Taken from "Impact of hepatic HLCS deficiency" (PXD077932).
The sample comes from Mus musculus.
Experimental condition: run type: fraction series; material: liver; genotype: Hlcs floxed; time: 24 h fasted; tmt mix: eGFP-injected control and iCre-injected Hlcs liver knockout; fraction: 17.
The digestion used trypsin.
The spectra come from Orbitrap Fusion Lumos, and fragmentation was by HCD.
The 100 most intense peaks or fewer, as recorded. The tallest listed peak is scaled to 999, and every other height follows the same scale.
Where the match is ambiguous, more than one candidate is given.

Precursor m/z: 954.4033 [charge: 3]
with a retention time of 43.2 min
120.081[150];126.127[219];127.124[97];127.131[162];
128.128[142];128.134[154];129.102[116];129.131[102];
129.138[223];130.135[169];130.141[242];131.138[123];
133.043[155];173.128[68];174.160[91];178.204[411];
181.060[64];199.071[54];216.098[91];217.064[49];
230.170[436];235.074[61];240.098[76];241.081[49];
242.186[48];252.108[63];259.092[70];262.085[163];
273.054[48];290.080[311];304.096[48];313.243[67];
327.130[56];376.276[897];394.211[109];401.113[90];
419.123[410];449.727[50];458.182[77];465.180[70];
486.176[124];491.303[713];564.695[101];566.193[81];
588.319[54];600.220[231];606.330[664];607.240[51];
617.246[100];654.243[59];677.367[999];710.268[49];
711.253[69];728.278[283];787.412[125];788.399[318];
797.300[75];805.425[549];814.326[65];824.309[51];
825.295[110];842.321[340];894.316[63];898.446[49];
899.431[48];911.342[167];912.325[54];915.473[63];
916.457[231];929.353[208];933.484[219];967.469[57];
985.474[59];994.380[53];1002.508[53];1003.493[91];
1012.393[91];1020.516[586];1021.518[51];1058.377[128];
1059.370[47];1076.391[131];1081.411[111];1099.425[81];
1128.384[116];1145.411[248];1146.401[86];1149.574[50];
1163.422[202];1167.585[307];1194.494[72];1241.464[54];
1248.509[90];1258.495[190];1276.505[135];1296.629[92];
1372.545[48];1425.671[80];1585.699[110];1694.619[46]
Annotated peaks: y1 = 376.276, y2 = 491.303, y3 = 606.330, y4 = 677.367, y5 = 805.425, y6 = 933.484, y7 = 1020.516, y8 = 1167.585, y9 = 1296.629, y10 = 1425.671, y11 = 1585.699, b4 = 486.176, b5 = 600.220, b6 = 728.278, b7 = 842.321, b8 = 929.353, b8++ = 465.180, b9 = 1076.391, b10 = 1163.422, b11 = 1276.505, b14 = 1694.619, y3-H2O = 588.319, y5-H2O = 787.412, y5-NH3 = 788.399, y5-H2O++ = 394.211, y6-H2O = 915.473, y6-NH3 = 916.457, y7-H2O = 1002.508, y7-NH3 = 1003.493, y8-H2O = 1149.574, b6-H2O = 710.268, b6-NH3 = 711.253, b7-H2O = 824.309, b7-NH3 = 825.295, b8-H2O = 911.342, b8-NH3 = 912.325, b9-CH4SO = 1012.393, b9-H2O = 1058.377, b10-CH4SO = 1099.425, b10-H2O = 1145.411, b11-H2O = 1258.495, b12-CH4SO = 1372.545, a4 = 458.182, a7 = 814.326, a11 = 1248.509, int(SQ) = 216.098, int(SM(+15.99)-H2O) = 217.064, int(SM(+15.99)) = 235.074, int(EE-H2O) = 241.081, int(HN) = 252.108, int(EE) = 259.092, int(TC(+57.02)) = 262.085, int(C(+57.02)E) = 290.080, int(C(+57.02)EE-H2O) = 401.113, int(C(+57.02)EE) = 419.123, int(C(+57.02)EEF) = 566.193, Imm-F = 120.081, Imm-C(cam) = 133.043, intact tag = 230.170, reporter = 126.127, reporter = 127.124, reporter = 127.131, reporter = 128.128, reporter = 128.134, reporter = 129.131, reporter = 129.138, reporter = 130.135, reporter = 130.141, reporter = 131.138, y7 iso1 = 1021.518
Interpretation: STC(+57.02)HNQNSM(+15.99)SIC(+57.02)EEFSQQADDK(+229.16)
Certainty: very high, 99%
PTMs: carbamidomethylation on C3, oxidation on M9, carbamidomethylation on C12 and a TMT 6/10/11-plex tag on K22 | Calculated monoisotopic mass: 2860.1901 Da | Backbone bonds with an ion: 18 of 21 | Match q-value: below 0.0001 | From protein: Pregnancy zone protein (Pzp, Q61838) | Residues: 275-296 | Neutral mass: 2860.188 Da